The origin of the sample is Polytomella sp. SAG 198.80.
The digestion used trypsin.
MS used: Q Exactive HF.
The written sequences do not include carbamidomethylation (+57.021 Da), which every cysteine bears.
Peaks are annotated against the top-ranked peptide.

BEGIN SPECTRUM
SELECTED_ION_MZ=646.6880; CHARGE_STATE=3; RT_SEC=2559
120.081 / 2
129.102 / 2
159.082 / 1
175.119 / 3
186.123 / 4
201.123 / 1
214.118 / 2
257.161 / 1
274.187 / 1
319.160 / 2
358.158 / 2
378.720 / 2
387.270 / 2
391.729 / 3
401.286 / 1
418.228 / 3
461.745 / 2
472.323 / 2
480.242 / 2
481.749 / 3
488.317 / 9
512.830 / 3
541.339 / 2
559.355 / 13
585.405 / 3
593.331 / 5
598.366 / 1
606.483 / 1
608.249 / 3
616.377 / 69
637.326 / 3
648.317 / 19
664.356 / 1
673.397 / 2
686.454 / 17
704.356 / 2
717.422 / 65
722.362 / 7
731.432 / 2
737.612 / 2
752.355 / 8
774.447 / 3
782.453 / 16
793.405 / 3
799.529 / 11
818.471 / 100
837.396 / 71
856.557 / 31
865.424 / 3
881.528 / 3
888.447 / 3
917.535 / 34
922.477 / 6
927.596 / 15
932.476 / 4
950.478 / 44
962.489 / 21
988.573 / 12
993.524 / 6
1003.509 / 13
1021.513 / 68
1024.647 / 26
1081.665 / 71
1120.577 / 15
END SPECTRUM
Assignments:
- y1, 175.119
- y2, 274.187
- y3, 387.270
- y4, 488.317
- y5, 559.355
- y6, 616.377
- y7, 717.422
- y8, 818.471
- y9, 917.535
- y10, 988.573
- b4, 480.242
- b5, 593.331
- b6, 722.362
- b7, 837.396
- b8, 950.478
- b9, 1021.513
- b10, 1120.577
- y2-NH3, 257.161
- y5-H2O, 541.339
- y6-H2O, 598.366
- y13-H2O(2+), 664.356
- b6-H2O, 704.356
- b8-H2O, 932.476
- b9-H2O, 1003.509
- a9, 993.524
- internal VT, 201.123
- internal LED, 358.158
Peptide matches:
  KTSYLEDIAVTTGATLVR (prob. 99%)
Modified residues: none; Chemical formula: C85H144N22O29; Theoretical neutral mass: 1937.0470 Da; Intensity explained: 65%; Backbone bonds with an ion: 14 of 17; Protein: Uncharacterized protein (PPAR00522_LOCUS17685, A0A7S0VJG3)